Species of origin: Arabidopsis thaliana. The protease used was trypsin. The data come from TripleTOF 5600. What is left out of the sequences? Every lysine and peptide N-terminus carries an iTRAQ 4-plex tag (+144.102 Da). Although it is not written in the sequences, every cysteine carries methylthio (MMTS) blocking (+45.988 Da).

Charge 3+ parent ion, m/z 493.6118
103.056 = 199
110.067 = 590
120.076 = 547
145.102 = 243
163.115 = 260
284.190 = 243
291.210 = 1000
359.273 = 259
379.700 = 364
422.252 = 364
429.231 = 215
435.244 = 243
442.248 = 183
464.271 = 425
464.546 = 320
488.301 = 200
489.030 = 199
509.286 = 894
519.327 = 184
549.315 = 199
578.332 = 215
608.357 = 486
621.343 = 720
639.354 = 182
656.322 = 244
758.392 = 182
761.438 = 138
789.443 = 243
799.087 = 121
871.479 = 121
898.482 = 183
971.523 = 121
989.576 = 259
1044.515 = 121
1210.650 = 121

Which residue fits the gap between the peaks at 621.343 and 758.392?
For a gap of 137.049, the match is histidine (H), with residue mass 137.059.

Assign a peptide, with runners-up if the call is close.
* ITFDHLVSMK: firm

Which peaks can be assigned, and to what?
291.210 y1; 422.252 y2; 509.286 y3; 608.357 y4; 621.343 b4; 758.392 b5; 379.700 b5 2+; 871.479 b6; 488.301 b3-H2O

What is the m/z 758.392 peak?
The ion at m/z 758.392 is b5, corresponding to the first 5 residues (ITFDH), charge 1+.

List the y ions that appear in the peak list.
y1, y2, y3 and y4.